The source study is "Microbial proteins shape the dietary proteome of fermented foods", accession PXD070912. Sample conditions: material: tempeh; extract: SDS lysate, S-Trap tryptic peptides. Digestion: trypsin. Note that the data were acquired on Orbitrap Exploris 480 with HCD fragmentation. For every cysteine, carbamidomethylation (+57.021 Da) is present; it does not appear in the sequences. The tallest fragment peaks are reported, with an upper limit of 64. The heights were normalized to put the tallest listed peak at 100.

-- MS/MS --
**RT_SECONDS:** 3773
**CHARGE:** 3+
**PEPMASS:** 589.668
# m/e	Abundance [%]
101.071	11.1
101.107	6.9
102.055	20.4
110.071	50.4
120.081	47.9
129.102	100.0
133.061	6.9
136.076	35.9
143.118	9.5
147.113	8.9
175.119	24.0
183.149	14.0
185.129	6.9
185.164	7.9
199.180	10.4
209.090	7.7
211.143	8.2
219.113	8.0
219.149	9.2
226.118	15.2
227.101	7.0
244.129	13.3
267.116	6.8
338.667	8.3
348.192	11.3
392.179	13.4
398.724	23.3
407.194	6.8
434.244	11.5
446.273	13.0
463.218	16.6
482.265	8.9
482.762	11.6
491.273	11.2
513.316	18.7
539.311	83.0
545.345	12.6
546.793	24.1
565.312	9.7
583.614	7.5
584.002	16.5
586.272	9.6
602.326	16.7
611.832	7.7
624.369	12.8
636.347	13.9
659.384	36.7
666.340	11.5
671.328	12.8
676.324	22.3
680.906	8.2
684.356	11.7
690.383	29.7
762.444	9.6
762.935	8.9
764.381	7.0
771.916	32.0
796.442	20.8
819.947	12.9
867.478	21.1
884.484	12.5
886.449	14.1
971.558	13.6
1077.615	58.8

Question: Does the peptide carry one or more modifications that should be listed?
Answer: No, none.

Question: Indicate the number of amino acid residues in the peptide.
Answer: Residue count: 16.

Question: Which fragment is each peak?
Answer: 101.107: a1+, 110.071: immonium H, 136.076: immonium Y, 175.119: y1+, 183.149: int. PI-CO, 185.129: int. LA, 211.143: int. PI, 226.118: b2-H2O+, 227.101: b2-NH3+, 244.129: b2+, 348.192: int. YLA, 392.179: int. DYL, 398.724: y7++, 407.194: b3+, 434.244: y8++, 446.273: y4+, 463.218: int. DYLA, 539.311: y10++, 545.345: y5+, 611.832: b11++, 624.369: y12++, 659.384: y6+, 680.906: y13++, 690.383: b6+, 762.444: y14++, 796.442: y7+, 819.947: y15++, 867.478: y8+, 971.558: b9+, 1077.615: y10+

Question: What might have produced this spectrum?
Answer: KDYLAVPIAHNVSLAR 0.99

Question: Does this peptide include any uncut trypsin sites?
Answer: Missed sites: 1, after K1.

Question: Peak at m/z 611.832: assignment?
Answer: The signal at m/z 611.832 is annotated b11++: the first 11 residues (KDYLAVPIAHN), charge 2+.